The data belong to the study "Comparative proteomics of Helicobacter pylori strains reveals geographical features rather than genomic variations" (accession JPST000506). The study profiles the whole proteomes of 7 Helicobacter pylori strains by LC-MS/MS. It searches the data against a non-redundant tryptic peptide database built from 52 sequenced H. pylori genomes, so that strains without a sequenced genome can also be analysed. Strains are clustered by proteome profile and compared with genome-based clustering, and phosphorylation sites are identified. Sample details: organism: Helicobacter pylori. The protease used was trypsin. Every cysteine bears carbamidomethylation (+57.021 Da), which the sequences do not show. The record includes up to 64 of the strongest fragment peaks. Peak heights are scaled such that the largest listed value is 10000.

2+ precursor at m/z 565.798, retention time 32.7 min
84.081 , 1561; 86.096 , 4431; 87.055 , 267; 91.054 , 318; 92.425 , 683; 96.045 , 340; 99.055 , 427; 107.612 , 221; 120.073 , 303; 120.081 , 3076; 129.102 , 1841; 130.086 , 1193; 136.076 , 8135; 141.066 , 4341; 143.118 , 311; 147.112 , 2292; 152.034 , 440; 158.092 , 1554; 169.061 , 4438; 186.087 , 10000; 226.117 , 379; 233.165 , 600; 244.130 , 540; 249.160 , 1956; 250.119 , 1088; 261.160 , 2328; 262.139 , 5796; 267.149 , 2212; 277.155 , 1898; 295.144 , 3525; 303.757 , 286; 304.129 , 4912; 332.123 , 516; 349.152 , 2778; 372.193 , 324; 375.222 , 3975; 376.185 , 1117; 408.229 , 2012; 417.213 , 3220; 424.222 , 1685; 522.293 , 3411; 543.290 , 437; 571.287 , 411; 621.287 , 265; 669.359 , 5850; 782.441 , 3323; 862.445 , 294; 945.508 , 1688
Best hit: ANYLFFIDK (prob. 99%)
PTMs: none
Formula: C56H79N11O14
Theoretical neutral mass: 1129.5808 Da
Explained intensity: 82%
Bonds covered: 7 of 8
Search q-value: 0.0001
Protein's organism: Helicobacter pylori
Residues the ladder does not order: A1-N2
Peaks accounted for: {"b2+": 186.087, "Imm-Y": 136.076, "y5+": 669.359, "y2+": 262.139, "b2-NH3+": 169.061, "Imm-L/I": 86.096, "y3+": 375.222, "FF internal": 295.144, "y4+": 522.293, "y6+": 782.441, "Imm-F": 120.081, "b3+": 349.152, "LF internal": 261.160, "y1+": 147.112, "FF-CO internal": 267.149, "LFF internal": 408.229, "YL-CO internal": 249.160, "YL internal": 277.155, "y1-H2O+": 129.102, "y7+": 945.508, "YLF internal": 424.222, "Imm-K-NH3": 84.081, "a2+": 158.092, "y1-NH3+": 130.086, "FID internal": 376.185, "LF-CO internal": 233.165, "y2-H2O+": 244.130, "b3-NH3+": 332.123, "YLFF internal": 571.287, "Imm-N": 87.055}